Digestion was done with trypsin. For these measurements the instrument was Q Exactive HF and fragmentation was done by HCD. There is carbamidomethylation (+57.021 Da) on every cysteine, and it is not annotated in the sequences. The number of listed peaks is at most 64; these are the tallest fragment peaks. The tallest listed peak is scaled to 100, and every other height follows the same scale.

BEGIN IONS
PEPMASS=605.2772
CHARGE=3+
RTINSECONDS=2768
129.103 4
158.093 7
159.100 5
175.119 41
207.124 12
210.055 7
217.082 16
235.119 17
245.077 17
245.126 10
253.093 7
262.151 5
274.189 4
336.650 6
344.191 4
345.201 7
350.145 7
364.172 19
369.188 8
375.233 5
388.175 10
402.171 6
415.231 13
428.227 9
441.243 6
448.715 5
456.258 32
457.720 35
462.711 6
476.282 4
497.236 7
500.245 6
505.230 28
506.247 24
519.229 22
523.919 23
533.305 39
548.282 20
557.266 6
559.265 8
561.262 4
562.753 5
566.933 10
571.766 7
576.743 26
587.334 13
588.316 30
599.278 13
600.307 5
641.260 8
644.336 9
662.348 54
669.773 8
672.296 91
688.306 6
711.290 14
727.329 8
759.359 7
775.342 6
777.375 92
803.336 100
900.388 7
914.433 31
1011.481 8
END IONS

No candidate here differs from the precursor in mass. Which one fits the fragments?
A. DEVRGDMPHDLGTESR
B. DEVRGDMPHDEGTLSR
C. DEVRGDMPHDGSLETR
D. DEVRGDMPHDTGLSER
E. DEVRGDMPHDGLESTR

B
Match counts for b and y ions: 19 for A, 24 for B, 18 for C, 18 for D and 18 for E.

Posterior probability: 99%
Matched peaks: y1+ = 175.119, y2+ = 262.151, y3+ = 375.233, y4+ = 476.282, y5+ = 533.305, y6+ = 662.348, y7+ = 777.375, y8+ = 914.433, y8++ = 457.720, y9+ = 1011.481, y9++ = 506.247, y10++ = 571.766, y14+++ = 523.919, y15+++ = 566.933, b2+ = 245.077, b4+ = 500.245, b5+ = 557.266, b6+ = 672.296, b6++ = 336.650, b7+ = 803.336, b7++ = 402.171, b8+ = 900.388, b9++ = 519.229, b10++ = 576.743, b11++ = 641.260, b12++ = 669.773, y1-NH3+ = 158.093, y2-NH3+ = 245.126, y6-H2O+ = 644.336, y7-H2O+ = 759.359, y8-H2O++ = 448.715, y9-H2O++ = 497.236, y13-NH3++ = 727.329, b13-H2O++ = 711.290, a2+ = 217.082, a7+ = 775.342, precursor-H2O+++ = 599.278, internal PH-CO = 207.124, internal PH = 235.119, internal HD = 253.093, internal PHD = 350.145, internal VRGD = 428.227